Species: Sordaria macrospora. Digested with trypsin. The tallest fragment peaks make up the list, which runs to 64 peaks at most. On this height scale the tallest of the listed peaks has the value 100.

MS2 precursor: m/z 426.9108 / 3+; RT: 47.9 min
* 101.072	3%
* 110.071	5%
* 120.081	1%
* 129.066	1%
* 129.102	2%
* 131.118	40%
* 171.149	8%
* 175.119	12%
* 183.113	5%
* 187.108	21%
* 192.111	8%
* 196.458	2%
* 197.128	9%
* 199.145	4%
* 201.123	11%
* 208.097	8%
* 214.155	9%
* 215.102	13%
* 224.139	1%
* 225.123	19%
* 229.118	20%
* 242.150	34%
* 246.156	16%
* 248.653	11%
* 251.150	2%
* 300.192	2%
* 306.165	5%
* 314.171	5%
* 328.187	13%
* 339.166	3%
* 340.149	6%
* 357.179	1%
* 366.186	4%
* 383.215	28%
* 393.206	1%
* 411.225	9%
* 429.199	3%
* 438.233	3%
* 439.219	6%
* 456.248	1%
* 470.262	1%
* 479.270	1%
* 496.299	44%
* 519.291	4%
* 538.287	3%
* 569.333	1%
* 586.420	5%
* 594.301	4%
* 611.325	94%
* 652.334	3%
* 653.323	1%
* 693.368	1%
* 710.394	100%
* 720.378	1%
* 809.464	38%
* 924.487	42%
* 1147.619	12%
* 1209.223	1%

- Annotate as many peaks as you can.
  y1 +R: 175.119
y2 +A: 246.156
y3 +H: 383.215
y3(2+): 192.111
y4 +I: 496.299
y4(2+): 248.653
y5 +D: 611.325
y5(2+): 306.165
y6 +V: 710.394
y7 +V: 809.464
y8 +D: 924.487
y9(2+) +L: 519.291
b2 +LQ: 242.150
b4 +LD: 470.262
b5 +V: 569.333
y3-NH3: 366.186
y4-NH3: 479.270
y5-NH3: 594.301
y6-NH3: 693.368
y10-H2O: 1147.619
b2-H2O: 224.139
b2-NH3: 225.123
a2: 214.155
int VV-CO: 171.149
int DV-CO: 187.108
int VV: 199.145
int LD-CO: 201.123
int DV: 215.102
int LD: 229.118
int IH: 251.150
int DVV: 314.171
int LDV: 328.187
int QLD: 357.179
int DVVD: 429.199
int QLDV: 456.248
imm Q: 101.072
imm H: 110.071

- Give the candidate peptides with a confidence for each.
  #1 LQLDVVDIHAR | firm, 99%

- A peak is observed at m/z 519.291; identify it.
  That's y9(2+) at m/z 519.291, in other words the last 9 residues (LDVVDIHAR), charge 2+.

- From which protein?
  alpha-glucosidase (SMACR_08406, A0A8S8ZKS2), residues 1301 to 1311.